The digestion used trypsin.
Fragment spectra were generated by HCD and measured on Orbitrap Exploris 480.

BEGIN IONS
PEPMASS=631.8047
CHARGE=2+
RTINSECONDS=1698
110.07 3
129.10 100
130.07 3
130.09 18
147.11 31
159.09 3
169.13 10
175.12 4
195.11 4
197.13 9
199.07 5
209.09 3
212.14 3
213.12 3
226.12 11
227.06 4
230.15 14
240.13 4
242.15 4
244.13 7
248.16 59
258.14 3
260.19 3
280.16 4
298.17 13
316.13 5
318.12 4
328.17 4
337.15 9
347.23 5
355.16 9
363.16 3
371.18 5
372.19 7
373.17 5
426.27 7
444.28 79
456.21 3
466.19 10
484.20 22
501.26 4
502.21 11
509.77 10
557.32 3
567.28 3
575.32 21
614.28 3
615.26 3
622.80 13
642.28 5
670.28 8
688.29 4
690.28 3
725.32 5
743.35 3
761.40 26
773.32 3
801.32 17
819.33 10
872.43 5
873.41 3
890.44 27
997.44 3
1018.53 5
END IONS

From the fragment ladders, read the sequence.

The 2+ precursor at m/z 631.8047 corresponds to a neutral mass of 1261.595 Da.

y ladder (C-terminus first), start = water + proton (19.018):
y1 147.11: +128.09 = K
y2 248.16: +101.05 = T
y3 347.23: +99.07 = V
y4 444.28: +97.05 = P
y5 575.32: +131.04 = M
y6 761.40: +186.08 = W
y7 890.44: +129.04 = E
y8 1018.53: +128.09 = K
Gap from the last y ion to MH+: 244.07 = a gap that may be D + E, or M(+15.99) + P (this step gives no order)

b ladder as read from the N-terminus, with a proton (1.007) as the base:
b? 373.17: +372.16 = perhaps W + W
b? 502.21: +129.04 = E
b? 688.29: +186.08 = W
b? 819.33: +131.04 = M

These steps get as far as <244.07>KEWMPVTK, leaving the gaps open.

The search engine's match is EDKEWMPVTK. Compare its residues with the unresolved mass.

244.07: ED, 244.070 by calculation
Calculated mass 1261.601 Da; observed 1261.595 Da.

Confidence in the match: secure, 99%
Explained peaks: 129.10: y1-H2O; 444.28: y4; 248.16: y2; 147.11: y1; 890.44: y7; 761.40: y6; 484.20: b4-H2O; 575.32: y5; 130.09: y1-NH3; 801.32: b6-H2O; 230.15: y2-H2O; 622.80: precursor-H2O++; 298.17: internal PVT; 502.21: b4; 509.77: y8++; 819.33: b6; 169.13: internal PV-CO; 197.13: internal PV; 355.16: b3-H2O; 670.28: b5-H2O; 426.27: y4-H2O; 244.13: internal DK; 347.23: y3; 872.43: y7-H2O; 373.17: b3; 316.13: internal EW; 1018.53: y8; 688.29: b5; 227.06: b2-H2O; 240.13: internal KE-H2O; 328.17: internal MPV; 501.26: y8-NH3++; 318.12: internal WM; 280.16: internal PVT-H2O; 567.28: y9++; 997.44: b8-H2O; 873.41: y7-NH3; 258.14: internal KE; 159.09: imm W